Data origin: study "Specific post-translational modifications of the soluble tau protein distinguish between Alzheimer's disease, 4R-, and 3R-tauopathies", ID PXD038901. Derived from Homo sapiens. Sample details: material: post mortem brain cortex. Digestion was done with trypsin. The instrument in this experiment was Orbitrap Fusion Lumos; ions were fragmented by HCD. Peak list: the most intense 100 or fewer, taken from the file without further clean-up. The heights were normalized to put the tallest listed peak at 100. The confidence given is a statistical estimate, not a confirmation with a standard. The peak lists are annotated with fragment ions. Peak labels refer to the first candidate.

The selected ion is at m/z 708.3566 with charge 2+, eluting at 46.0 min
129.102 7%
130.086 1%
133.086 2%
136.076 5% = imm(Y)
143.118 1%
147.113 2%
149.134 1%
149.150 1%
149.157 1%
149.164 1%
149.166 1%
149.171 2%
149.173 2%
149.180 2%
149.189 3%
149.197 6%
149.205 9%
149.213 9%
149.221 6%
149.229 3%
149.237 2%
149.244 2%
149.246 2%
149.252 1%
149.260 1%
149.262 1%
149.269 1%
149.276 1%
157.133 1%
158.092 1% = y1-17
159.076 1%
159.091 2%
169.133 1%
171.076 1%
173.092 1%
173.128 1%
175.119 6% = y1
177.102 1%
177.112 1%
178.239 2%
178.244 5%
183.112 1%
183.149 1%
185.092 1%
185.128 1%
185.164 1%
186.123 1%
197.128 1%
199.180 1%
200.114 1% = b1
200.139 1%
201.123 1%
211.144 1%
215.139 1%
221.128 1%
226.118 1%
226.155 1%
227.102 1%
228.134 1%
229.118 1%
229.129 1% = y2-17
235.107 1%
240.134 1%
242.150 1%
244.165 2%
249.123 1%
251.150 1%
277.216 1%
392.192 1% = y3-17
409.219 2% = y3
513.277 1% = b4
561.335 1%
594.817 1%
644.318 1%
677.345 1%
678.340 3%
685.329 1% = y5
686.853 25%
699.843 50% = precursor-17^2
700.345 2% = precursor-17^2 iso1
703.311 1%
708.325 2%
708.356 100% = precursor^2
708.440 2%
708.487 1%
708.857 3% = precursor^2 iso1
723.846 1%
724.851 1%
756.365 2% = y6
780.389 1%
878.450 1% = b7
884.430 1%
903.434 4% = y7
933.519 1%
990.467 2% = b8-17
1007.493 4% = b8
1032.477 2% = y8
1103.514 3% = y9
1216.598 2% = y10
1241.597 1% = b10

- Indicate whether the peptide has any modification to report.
  Yes. On the peptide: carbamylation on the N-terminus.

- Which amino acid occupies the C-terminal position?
  Arginine [R].

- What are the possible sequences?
  (+43.01)-RIAEFAFEYAR
Match probability: 85%

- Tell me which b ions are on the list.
  b1, b4, b7, b8 and b10.

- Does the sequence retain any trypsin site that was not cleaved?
  1 skipped, after R1.

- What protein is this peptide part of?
  Isocitrate dehydrogenase [NAD] subunit alpha, mitochondrial (IDH3A, P50213), residues 178 to 188.